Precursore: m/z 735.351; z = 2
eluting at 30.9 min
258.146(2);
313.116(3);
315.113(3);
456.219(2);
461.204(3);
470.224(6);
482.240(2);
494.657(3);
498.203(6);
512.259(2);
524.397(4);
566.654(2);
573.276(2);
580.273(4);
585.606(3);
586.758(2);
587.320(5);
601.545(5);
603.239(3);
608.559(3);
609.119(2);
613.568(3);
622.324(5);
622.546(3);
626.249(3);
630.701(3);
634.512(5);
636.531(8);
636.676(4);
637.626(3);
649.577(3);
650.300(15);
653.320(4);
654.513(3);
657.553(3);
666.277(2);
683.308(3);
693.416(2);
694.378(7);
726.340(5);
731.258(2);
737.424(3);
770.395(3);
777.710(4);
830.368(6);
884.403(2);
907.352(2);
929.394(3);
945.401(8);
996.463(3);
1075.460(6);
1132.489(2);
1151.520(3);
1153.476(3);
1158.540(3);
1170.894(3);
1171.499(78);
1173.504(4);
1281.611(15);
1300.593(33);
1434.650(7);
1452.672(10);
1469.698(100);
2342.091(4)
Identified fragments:
482.240  y4
683.308  y6 +NS
830.368  y7 +F
945.401  y8 +D
1171.499  y10 +PE
650.300  y11 2+ +K
1151.520  b10
666.277  y6-NH3
1153.476  y10-H2O
622.324  b6-H2O
884.403  b8-NH3
726.340  precursor-H2O 2+
1469.698  precursor
470.224  internal KPED
603.239  internal PEDFN
Likeliest peptide: GIKPEDFNSYGSR [99%]
Molecular formula: C64H96N18O22
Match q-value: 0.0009
Neutral mass: 1468.687 Da
Stretches of unproven order: G1-I2, P4-E5, N8-S9, G11-R13

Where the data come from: The protease here was trypsin. Spectrometer: timsTOF Pro.